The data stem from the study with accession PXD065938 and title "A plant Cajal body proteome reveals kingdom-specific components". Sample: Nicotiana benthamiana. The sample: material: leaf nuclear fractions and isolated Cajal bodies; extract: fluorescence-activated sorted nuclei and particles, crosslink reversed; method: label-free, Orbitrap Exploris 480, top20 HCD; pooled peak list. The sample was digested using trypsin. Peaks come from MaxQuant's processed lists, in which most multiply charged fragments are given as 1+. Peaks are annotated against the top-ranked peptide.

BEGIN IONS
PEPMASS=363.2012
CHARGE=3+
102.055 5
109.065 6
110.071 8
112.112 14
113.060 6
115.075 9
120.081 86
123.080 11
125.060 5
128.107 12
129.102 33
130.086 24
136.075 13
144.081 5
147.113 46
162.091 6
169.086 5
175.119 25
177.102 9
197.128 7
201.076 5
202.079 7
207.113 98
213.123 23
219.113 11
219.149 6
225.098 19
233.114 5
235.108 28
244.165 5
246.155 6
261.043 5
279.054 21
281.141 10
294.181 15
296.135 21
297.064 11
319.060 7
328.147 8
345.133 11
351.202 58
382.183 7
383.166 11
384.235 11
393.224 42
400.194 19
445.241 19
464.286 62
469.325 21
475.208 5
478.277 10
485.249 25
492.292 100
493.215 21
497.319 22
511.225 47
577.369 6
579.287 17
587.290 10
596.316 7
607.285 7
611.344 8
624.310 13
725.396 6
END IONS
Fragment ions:
imm H 110.071
imm F 120.081
y1-H2O 129.102
y1-NH3 130.086
y1 147.113
b2 225.098
y2 294.181
b3 296.135
y3 351.202
b4 383.166
y4 464.286
b5-H2O 493.215
b5 511.225
y5 577.369
a6 596.316
b6-NH3 607.285
b6 624.310
Best match: SHASQILGFK
How sure: confident
Modifications: none
Error: -0.4 ppm
Matched intensity: 40%
Bonds covered: 8 of 9
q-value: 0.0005
Order not fixed by the main ion series: S1-H2